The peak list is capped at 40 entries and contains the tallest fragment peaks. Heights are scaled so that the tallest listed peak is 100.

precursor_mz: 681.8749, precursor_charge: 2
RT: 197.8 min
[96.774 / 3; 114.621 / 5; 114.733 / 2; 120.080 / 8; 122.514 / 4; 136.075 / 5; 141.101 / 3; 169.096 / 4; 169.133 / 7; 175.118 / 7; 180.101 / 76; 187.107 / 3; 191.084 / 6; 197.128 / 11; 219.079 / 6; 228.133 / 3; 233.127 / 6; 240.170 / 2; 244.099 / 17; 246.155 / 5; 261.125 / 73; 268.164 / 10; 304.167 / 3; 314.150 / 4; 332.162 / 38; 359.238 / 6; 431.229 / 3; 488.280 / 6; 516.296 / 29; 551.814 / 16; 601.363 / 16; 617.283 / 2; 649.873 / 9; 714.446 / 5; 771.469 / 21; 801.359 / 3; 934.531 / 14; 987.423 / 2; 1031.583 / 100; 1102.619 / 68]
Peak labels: none
First choice: no confident match

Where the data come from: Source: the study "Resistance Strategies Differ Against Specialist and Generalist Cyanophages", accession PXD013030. Sample details: organism: Synechococcus; treatment: cyanophage infection. Protease used: trypsin. Fragment spectra were generated by HCD and measured on Q Exactive.